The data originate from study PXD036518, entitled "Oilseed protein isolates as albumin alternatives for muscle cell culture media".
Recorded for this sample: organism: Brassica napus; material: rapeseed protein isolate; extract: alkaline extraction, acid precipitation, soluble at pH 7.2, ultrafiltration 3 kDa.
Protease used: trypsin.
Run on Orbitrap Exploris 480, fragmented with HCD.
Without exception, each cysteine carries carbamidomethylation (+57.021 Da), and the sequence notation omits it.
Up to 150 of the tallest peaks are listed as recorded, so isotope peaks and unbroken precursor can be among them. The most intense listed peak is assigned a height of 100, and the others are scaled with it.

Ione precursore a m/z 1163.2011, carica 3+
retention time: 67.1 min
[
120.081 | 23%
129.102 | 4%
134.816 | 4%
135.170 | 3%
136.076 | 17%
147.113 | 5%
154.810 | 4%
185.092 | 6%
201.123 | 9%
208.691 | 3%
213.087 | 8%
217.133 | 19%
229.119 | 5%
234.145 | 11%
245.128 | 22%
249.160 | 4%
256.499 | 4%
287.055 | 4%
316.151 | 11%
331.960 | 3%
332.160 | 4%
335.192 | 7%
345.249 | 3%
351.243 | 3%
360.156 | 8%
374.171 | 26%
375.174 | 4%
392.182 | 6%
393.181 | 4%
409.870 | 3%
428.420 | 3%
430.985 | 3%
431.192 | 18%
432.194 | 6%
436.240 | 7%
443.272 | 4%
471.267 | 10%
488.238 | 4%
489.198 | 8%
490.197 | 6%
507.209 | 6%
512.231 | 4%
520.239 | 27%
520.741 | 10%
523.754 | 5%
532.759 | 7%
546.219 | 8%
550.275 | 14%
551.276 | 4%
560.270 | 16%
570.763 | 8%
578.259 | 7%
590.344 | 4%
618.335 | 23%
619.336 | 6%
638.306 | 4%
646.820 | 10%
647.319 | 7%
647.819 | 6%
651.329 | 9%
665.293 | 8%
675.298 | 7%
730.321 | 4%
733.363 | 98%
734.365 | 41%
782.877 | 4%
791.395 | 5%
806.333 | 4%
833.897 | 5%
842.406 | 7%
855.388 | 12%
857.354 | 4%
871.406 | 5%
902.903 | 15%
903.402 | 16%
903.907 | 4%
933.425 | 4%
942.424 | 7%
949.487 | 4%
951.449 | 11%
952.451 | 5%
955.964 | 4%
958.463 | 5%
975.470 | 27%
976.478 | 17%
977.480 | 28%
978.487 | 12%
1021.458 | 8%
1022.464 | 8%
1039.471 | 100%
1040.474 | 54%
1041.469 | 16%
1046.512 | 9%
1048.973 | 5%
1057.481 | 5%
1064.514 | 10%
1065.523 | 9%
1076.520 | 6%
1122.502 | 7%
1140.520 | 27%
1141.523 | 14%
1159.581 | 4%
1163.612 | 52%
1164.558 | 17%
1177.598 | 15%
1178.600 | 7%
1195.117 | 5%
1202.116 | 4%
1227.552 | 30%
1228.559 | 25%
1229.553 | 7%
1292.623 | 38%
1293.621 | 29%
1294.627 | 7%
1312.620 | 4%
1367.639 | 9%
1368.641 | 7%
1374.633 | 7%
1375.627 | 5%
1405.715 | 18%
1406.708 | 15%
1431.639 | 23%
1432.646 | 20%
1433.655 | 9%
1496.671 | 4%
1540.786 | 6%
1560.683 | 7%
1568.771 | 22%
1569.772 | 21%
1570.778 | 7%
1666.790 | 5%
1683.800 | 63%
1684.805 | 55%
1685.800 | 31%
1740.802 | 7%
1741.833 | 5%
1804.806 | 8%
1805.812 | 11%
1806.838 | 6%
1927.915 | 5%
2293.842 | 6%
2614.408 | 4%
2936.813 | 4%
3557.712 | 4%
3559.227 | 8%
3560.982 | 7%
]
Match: RTNVFDPFSLDLYDPFEGFSTPSGM(+15.99)TNTTSK (secure, 99%)
Calculated mass: 3486.5926 Da; Mass error: -3.2 ppm; Protein match: (rape) hypothetical protein (DARMORV10_C03P70550.1, A0A816IQ34); Location: 12-42; Precursor neutral mass: 3486.581 Da; Order not shown by the fragments: R1-V4, P7-F8, P15-F16, G18-F19, G24-M25, T26-N27
Assignments: 120.081 immonium F, 129.102 y(1)-H2O, 136.076 immonium Y, 147.113 y(1), 185.092 PS internal, 201.123 SL internal, 213.087 DP internal, 217.133 PF-CO internal, 229.119 LD internal, 234.145 y(2), 245.128 PF internal, 316.151 SLD internal, 332.160 PFS internal, 335.192 y(3), 360.156 FDP internal, 374.171 PFE internal, 375.174 PFE internal iso1, 392.182 DLY internal, 431.192 PFEG internal, 432.194 PFEG internal iso1, 436.240 y(4), 443.272 a(4), 471.267 b(4), 488.238 y(10)-CH4SO++, 489.198 DPFE internal, 490.197 PSGM(+15.99)T internal, 507.209 DLYD internal, 520.239 y(10)++, 520.741 y(10)++ iso1, 523.754 b(9)-H2O++, 532.759 b(9)++, 560.270 PFSLD internal, 570.763 y(11)++, 578.259 PFEGF internal, 590.344 a(5), 618.335 b(5), 619.336 b(5) iso1, 638.306 b(11)-NH3++, 646.820 b(11)++, 647.319 b(11)++ iso1, 647.819 b(11)++ iso2, 651.329 y(6), 665.293 PFEGFS internal, 733.363 b(6), 734.365 y(7)-CH4SO, 833.897 b(14)-NH3++, 842.406 b(14)++, 855.388 y(8), 902.903 y(17)++, 903.402 y(17)++ iso1, 903.907 y(17)++ iso2, 942.424 y(9), 949.487 a(8), 975.470 y(10)-CH4SO, 976.478 y(10)-CH4SO iso1, 977.480 b(8), 978.487 b(8) iso1, 1021.458 y(10)-H2O, 1022.464 y(10)-H2O iso1, 1039.471 y(10), 1040.474 y(10) iso1, 1041.469 y(10) iso2, 1046.512 b(9)-H2O, 1048.973 b(18)-NH3++, 1064.514 b(9), 1065.523 b(9) iso1, 1076.520 y(11)-CH4SO, 1122.502 y(11)-H2O, 1140.520 y(11), 1141.523 y(11) iso1, 1159.581 b(10)-H2O, 1177.598 b(10), 1178.600 b(10) iso1, 1227.552 y(12), 1228.559 y(12) iso1, 1229.553 y(12) iso2, 1292.623 b(11), 1293.621 b(11) iso1, 1294.627 b(11) iso2, 1367.639 y(14)-CH4SO, 1368.641 y(14)-CH4SO iso1, 1405.715 b(12), 1406.708 b(12) iso1, 1431.639 y(14), 1432.646 y(14) iso1, 1433.655 y(14) iso2, 1540.786 a(13), 1560.683 y(15), 1568.771 b(13), 1569.772 b(13) iso1, 1570.778 b(13) iso2, 1683.800 b(14), 1684.805 b(14) iso1, 1685.800 b(14) iso2, 1740.802 y(17)-CH4SO, 1804.806 y(17), 1805.812 y(17) iso1, 1927.915 b(16)